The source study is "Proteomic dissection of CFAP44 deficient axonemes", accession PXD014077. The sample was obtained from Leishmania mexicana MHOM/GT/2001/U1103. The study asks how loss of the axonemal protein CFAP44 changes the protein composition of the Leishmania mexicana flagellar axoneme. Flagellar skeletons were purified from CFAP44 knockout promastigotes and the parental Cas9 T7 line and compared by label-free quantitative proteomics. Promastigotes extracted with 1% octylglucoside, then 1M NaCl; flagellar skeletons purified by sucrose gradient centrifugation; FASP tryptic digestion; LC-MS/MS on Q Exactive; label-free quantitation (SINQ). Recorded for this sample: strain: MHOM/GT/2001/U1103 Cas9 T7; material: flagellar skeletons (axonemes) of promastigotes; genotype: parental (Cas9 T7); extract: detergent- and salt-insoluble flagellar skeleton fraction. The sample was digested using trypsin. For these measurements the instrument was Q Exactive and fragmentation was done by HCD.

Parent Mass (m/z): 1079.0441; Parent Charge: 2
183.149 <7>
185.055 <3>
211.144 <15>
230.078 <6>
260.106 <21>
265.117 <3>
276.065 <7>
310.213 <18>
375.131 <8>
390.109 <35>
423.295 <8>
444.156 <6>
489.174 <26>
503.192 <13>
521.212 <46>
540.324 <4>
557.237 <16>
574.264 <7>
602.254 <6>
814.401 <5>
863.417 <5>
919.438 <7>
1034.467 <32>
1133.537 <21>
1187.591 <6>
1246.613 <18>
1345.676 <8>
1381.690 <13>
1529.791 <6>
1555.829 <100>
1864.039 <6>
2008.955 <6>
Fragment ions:
183.149	internal IP-28
211.144	internal IP
230.078	internal DN
260.106	b2
276.065	internal C(cam)D
310.213	internal PIV
375.131	b3
390.109	internal C(cam)DN
423.295	internal IPIV
489.174	b4
503.192	internal C(cam)DNI
521.212	y4
574.264	a5
602.254	b5
1034.467	y9
1133.537	y10
1246.613	y11
1345.676	y12
1555.829	y14
Sequences that fit:
#1 VC(cam)DNIPIVLVGNKVDC(cam)ADR | near certain, 99%
Formula: C90H153N27O30S2; Calculated mass: 2156.0718 Da; Mass error: +0.9 ppm; Backbone bonds with an ion: 9 of 18; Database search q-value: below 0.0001; Organism: Leishmania mexicana